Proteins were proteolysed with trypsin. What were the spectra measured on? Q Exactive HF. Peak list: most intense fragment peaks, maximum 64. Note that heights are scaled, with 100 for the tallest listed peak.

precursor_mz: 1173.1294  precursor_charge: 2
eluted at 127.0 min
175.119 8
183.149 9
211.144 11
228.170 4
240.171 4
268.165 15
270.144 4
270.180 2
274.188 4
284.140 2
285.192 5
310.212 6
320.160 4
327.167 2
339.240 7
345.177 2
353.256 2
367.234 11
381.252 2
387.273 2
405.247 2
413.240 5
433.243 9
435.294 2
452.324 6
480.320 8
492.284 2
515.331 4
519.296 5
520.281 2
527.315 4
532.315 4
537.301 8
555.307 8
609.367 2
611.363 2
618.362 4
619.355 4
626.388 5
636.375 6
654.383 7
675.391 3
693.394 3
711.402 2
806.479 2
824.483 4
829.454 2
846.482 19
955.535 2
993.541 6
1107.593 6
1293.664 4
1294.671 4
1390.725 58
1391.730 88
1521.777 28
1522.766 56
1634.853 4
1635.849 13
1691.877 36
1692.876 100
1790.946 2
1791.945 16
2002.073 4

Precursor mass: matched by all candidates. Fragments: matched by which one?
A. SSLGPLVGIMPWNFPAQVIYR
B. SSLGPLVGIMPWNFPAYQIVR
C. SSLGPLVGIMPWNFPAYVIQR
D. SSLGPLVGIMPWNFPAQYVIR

(B)

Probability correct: 0.99
Interpreted peaks:
y1	175.119
internal LGP	268.165
b3-H2O	270.144
internal LVG	270.180
y2	274.188
internal PLV	310.212
b4-H2O	327.167
b4	345.177
internal GPLV	367.234
internal LGPL	381.252
y3	387.273
internal PLVGI	480.320
y4	515.331
b6-H2O	537.301
b6	555.307
internal PLVGIM	611.363
a7	626.388
b7-H2O	636.375
b7	654.383
b8-H2O	693.394
b8	711.402
b9-H2O	806.479
b9	824.483
y7-NH3	829.454
y7	846.482
b10	955.535
y8	993.541
y9	1107.593
y10	1293.664
y10 13C	1294.671
y11	1390.725
y11 13C	1391.730
y12	1521.777
y13	1634.853
y14	1691.877
y15	1790.946